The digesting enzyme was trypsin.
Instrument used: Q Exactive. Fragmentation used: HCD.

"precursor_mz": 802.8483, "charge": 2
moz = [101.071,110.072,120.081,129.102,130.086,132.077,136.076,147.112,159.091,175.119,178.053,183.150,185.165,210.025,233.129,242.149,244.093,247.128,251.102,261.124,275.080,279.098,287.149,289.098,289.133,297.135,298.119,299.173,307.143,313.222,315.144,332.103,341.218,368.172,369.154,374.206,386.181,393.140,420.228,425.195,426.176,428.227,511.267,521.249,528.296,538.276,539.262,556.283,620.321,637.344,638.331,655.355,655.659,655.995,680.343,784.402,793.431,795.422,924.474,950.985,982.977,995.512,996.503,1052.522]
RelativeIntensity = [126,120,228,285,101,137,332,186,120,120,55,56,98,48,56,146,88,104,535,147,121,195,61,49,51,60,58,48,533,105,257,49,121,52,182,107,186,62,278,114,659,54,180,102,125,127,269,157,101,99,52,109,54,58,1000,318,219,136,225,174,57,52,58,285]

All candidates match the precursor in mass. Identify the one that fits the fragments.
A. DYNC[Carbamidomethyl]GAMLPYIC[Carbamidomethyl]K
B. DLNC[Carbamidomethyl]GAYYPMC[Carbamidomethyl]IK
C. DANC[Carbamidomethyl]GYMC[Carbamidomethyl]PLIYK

Candidate A. A count of matched b and y ions gives 10 for A, 2 for B and 3 for C.

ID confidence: confident
Assigned peaks:
* 680.343 = y5
* 251.102 = a2
* 307.143 = y2
* 136.076 = imm(Y)
* 129.102 = y1-H2O
* 1052.522 = y9
* 420.228 = y3
* 924.474 = y7
* 793.431 = y6
* 279.098 = b2
* 147.112 = y1
* 374.206 = LPY internal
* 130.086 = y1-NH3
* 393.140 = b3
* 995.512 = y8
* 289.133 = y2-H2O
* 332.103 = NC[Carbamidomethyl]G internal
* 289.098 = C[Carbamidomethyl]GA internal